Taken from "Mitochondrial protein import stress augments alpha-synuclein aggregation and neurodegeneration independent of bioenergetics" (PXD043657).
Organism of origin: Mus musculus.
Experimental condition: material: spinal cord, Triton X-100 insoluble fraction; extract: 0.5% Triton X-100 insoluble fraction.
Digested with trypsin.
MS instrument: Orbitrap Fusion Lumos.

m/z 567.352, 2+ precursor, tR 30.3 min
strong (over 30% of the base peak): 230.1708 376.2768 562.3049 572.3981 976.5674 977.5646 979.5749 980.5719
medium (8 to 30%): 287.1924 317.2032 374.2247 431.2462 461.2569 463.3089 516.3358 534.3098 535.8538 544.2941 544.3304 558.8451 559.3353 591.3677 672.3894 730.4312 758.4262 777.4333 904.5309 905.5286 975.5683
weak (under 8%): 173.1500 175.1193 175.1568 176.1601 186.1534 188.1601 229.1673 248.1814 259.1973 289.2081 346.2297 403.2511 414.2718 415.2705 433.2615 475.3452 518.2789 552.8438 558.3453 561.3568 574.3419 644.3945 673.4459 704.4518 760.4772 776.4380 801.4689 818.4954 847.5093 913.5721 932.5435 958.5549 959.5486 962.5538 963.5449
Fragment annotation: 376.28 (y1 +K(tmt)) | 475.35 (y2 +V) | 572.40 (y3 +P) | 673.45 (y4 +T) | 760.48 (y5 +S) | 847.51 (y6 +S) | 287.19 (b1 +(tmt)-G) | 374.22 (b2 +S) | 461.26 (b3 +S) | 562.30 (b4 +T) | 758.43 (b6 +PV) | 544.29 (b4-18) | 259.20 (a1) | 346.23 (a2) | 433.26 (a3) | 534.31 (a4) | 730.43 (a6) | 558.35 (precursor-18(2+)) | 230.17 (cleaved tag)
Sequence: (tmt)-GSSTPVK(tmt), 99%
PTMs: a TMT 6/10/11-plex tag on the N-terminus and a TMT 6/10/11-plex tag on K7 | Theoretical neutral mass: 1132.6858 Da | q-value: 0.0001 | Protein match: Dynactin subunit 6 (Dctn6, Q9WUB4) | Residues: 183-189 | Organism: Mus musculus | Observed mass: 1132.689 Da | Residues whose order the peaks leave open: none